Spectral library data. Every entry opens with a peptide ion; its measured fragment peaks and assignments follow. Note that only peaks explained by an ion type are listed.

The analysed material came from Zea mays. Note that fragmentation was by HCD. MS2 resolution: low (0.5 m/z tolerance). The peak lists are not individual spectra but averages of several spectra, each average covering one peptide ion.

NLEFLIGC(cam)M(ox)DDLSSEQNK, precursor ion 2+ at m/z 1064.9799
1513.7 16 y13 isotope
1512.6 19 y13
1400.5 46 y12 isotope
1399.5 62 y12
1342.6 10 y11
1035.5 12 y9
920.4 16 y8
589.2 15 a5
504.2 59 b4
487.2 19 b4-NH3
486.2 11 b4-H2O
389.1 16 y3
371.2 12 y3-H2O
357.1 85 b3
228.1 100 b2
Estimated probability: 99%

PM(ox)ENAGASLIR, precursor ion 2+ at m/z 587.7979
1078.5 9 y10 isotope
1077.4 19 y10
931.4 51 y9 isotope
930.4 100 y9
914.4 11 y9-NH3 isotope
913.4 35 y9-NH3
912.4 12 y9-H2O
887.4 8 b9
802.4 22 y8 isotope
801.4 56 y8
688.4 15 y7 isotope
687.4 47 y7
617.3 23 y6 isotope
616.3 70 y6
578.9 13 precursor-H2O²⁺
559.3 14 y5
489.2 8 y4 isotope
488.2 27 y4
401.2 9 y3
374.1 19 b3
288.2 8 y2
271.1 9 y2-NH3 or y5-H2O²⁺
245.0 53 b2
217.1 9 a2
175.1 37 y1
158.1 7 y1-NH3
Estimated probability: 99%

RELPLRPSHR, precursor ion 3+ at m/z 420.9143
949.7 7 b8
932.6 7 b8-NH3
748.5 18 y6-NH3 or b6-NH3
635.5 8 y5-NH3
609.5 21 b5
496.4 88 y4 or b4
488.4 24 y8²⁺
478.3 10 b4-H2O or y4-H2O
466.5 11 b8-H2O²⁺
431.9 18 y7²⁺ or b7²⁺
399.3 84 y3 or b3
382.3 15 b3-NH3 or y3-NH3
269.2 10 b2-NH3
175.1 100 y1
Estimated probability: 99%